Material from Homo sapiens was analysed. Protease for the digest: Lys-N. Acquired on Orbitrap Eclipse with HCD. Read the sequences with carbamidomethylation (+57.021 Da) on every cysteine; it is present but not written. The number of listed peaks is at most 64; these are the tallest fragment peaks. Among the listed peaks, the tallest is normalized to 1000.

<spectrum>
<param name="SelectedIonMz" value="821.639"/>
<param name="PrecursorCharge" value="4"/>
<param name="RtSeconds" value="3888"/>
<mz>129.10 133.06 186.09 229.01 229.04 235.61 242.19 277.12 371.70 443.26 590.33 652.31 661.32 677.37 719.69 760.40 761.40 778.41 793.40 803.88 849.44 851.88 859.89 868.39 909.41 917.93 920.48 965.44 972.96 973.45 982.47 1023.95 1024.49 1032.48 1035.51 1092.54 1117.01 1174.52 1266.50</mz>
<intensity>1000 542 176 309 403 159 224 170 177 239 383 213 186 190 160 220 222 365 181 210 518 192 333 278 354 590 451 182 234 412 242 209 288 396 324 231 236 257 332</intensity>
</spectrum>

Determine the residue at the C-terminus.
Asparagine (N)

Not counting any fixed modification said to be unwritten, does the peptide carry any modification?
No.

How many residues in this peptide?
Residues: 30.

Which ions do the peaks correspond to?
m/z 133.06: y1
m/z 1266.50: y11
m/z 803.88: y14²⁺
m/z 868.39: y15²⁺
m/z 917.93: y16²⁺
m/z 1032.48: y18²⁺
m/z 443.26: b4
m/z 590.33: b5
m/z 677.37: b6
m/z 778.41: b7
m/z 849.44: b8
m/z 920.48: b9
m/z 1035.51: b10
m/z 1092.54: b11
m/z 661.32: b13²⁺
m/z 859.89: y15-NH3²⁺
m/z 909.41: y16-NH3²⁺
m/z 972.96: y17-H2O²⁺
m/z 973.45: y17-NH3²⁺
m/z 1023.95: y18-NH3²⁺
m/z 760.40: b7-H2O
m/z 652.31: b13-H2O²⁺
m/z 186.09: internal GQ
m/z 242.19: internal IK

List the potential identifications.
#1 KSQVFSTAADGQTQVEIKVCQGEREMAGDN: 99%

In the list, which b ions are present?
b4, b5, b6, b7, b8, b9, b10, b11 and b13.

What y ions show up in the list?
y1, y11, y14, y15, y16 and y18.

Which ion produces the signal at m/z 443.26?
The peak at m/z 443.26 is b4: the first 4 residues (KSQV), charge 1+.

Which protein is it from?
Stress-70 protein, mitochondrial (HSPA9, P38646), residues 468 to 497.